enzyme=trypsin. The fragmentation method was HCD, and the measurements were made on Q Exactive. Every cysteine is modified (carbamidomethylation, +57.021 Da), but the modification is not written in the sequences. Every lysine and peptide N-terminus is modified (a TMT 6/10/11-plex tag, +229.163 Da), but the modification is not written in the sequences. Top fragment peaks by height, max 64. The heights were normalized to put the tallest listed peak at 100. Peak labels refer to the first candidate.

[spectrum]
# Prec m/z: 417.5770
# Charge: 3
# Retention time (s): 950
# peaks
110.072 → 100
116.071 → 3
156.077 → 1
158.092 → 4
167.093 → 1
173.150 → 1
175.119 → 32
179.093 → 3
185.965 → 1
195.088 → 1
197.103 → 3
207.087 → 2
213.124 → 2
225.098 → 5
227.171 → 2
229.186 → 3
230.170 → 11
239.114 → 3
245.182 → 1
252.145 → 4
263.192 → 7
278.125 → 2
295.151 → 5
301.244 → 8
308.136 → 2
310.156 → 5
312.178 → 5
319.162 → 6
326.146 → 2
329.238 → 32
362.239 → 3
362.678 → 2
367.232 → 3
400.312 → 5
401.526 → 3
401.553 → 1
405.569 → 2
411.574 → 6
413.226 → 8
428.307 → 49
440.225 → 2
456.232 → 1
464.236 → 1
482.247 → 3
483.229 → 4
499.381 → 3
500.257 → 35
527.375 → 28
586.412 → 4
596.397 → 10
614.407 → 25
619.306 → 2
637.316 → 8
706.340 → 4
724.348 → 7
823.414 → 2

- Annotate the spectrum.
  {"175.119": "y1", "312.178": "y2", "413.226": "y3", "500.257": "y4", "637.316": "y5", "319.162": "y5^2+", "724.348": "y6", "362.678": "y6^2+", "823.414": "y7", "329.238": "b1", "428.307": "b2", "527.375": "b3", "614.407": "b4", "158.092": "y1-NH3", "295.151": "y2-NH3", "482.247": "y4-H2O", "483.229": "y4-NH3", "619.306": "y5-H2O", "310.156": "y5-H2O^2+", "706.340": "y6-H2O", "596.397": "b4-H2O", "367.232": "b5-H2O^2+", "301.244": "a1", "400.312": "a2", "499.381": "a3", "586.412": "a4", "411.574": "parent-H2O^3+", "197.103": "internal-SH-CO", "207.087": "internal-SH-H2O", "225.098": "internal-SH", "239.114": "internal-TH", "308.136": "internal-HST-H2O", "326.146": "internal-HST", "110.072": "imm H", "230.170": "cleaved tag"}

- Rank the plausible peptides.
  VVVSHSTHR
ID confidence: very high, 99%

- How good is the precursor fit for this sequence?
  A theoretical m/z of 417.5771 puts the error at -0.2 ppm.

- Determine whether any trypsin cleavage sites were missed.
  None.

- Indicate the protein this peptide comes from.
  Eukaryotic translation initiation factor 3 subunit M (Eif3m, A6HNV6), residues 332 to 340.